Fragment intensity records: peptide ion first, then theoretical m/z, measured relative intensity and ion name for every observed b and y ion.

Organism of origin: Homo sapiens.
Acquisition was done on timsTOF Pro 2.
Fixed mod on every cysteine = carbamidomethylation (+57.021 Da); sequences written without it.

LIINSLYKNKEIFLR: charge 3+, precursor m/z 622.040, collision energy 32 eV
288.203 = 96 (y(2))
435.271 = 39 (y(3))
524.319 = 9 (y(8)^2)
541.334 = 26 (b(5))
548.355 = 31 (y(4))
605.851 = 19 (y(9)^2)
677.398 = 9 (y(5))
705.909 = 28 (y(11)^2)
762.930 = 23 (y(12)^2)
805.493 = 67 (y(6))
819.472 = 100 (y(13)^2)
876.014 = 18 (y(14)^2)
919.536 = 40 (y(7))
1047.631 = 8 (y(8))
1210.694 = 26 (y(9))
1410.810 = 8 (y(11))

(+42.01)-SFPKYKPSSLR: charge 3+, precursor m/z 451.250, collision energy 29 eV
344.211 = 9 (y(6)^2)
375.235 = 33 (y(3))
462.267 = 50 (y(4))
489.790 = 8 (y(8)^2)
538.317 = 22 (y(9)^2)
559.320 = 100 (y(5))
687.415 = 49 (y(6))
850.478 = 28 (y(7))
978.573 = 49 (y(8))

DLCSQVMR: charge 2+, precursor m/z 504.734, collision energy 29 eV
229.118 = 10 (b(2))
306.159 = 4 (y(2))
405.228 = 19 (y(3))
533.286 = 39 (y(4))
620.318 = 100 (y(5))
780.349 = 57 (y(6))

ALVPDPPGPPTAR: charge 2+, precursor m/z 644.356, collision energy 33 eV
246.156 = 26 (y(2))
347.204 = 34 (y(3))
444.257 = 42 (y(4))
541.309 = 63 (y(5))
598.331 = 24 (y(6))
695.383 = 75 (y(7))
792.436 = 100 (y(8))
907.463 = 20 (y(9))
1004.516 = 25 (y(10))

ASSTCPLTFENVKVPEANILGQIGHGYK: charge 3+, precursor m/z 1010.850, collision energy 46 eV
347.156 = 97 (b(4))
367.198 = 50 (y(3))
507.187 = 40 (b(5))
543.309 = 16 (y(10)^2)
561.278 = 100 (y(5))
635.849 = 35 (y(12)^2)
674.362 = 79 (y(6))
717.324 = 41 (b(7))
767.882 = 57 (b(14)^2)
802.421 = 18 (y(7))
818.371 = 34 (b(8))
859.442 = 32 (y(8))
972.526 = 57 (y(9))
1085.610 = 37 (y(10))
1086.554 = 74 (b(20)^2)
1094.482 = 31 (b(10))
1107.089 = 100 (y(20)^2)
1157.613 = 81 (y(21)^2)
1214.155 = 59 (y(22)^2)
1262.682 = 93 (y(23)^2)
1342.697 = 44 (y(24)^2)
1496.786 = 62 (y(14))

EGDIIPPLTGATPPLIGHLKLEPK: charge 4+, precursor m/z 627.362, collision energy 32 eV
302.098 = 48 (b(3))
364.239 = 24 (y(6)^2)
415.182 = 22 (b(4))
517.821 = 11 (y(9)^2)
528.266 = 55 (b(5))
614.387 = 23 (y(5))
622.890 = 25 (y(11)^2)
625.319 = 42 (b(6))
671.416 = 100 (y(12)^2)
721.940 = 42 (y(13)^2)
722.372 = 22 (b(7))
727.471 = 22 (y(6))
785.969 = 38 (y(15)^2)
864.530 = 27 (y(7))
921.552 = 43 (y(8))
936.504 = 21 (b(9))
1034.636 = 24 (y(9))
1147.720 = 43 (y(10))
1244.772 = 24 (y(11))
1341.825 = 54 (y(12))

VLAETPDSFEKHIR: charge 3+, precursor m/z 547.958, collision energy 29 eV
213.160 = 31 (b(2))
425.262 = 26 (y(3))
458.754 = 12 (y(7)^2)
516.267 = 30 (y(8)^2)
553.357 = 18 (y(4))
564.793 = 100 (y(9)^2)
615.317 = 21 (y(10)^2)
679.839 = 23 (y(11)^2)
682.399 = 45 (y(5))
715.357 = 5 (y(12)^2)
771.899 = 5 (y(13)^2)
829.468 = 24 (y(6))
916.500 = 20 (y(7))
1031.527 = 13 (y(8))
1128.580 = 22 (y(9))
1229.627 = 6 (y(10))

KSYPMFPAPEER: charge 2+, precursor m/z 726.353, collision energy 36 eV
304.162 = 30 (y(2))
379.198 = 100 (b(3))
530.257 = 45 (y(4))
698.347 = 64 (y(6))
845.415 = 88 (y(7))
976.456 = 20 (y(8))
1073.508 = 58 (y(9))
1148.544 = 14 (b(10))
1236.572 = 14 (y(10))
1277.587 = 14 (b(11))

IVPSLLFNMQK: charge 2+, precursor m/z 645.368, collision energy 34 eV
406.212 = 39 (y(3))
520.255 = 100 (y(4))
667.323 = 62 (y(5))
780.407 = 79 (y(6))
893.491 = 34 (y(7))
980.523 = 77 (y(8))
1077.576 = 38 (y(9))

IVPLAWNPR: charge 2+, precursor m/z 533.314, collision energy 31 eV
272.172 = 19 (y(2))
386.215 = 9 (y(3))
572.294 = 26 (y(4))
643.331 = 100 (y(5))
756.415 = 19 (y(6))
853.468 = 40 (y(7))
891.509 = 10 (b(8))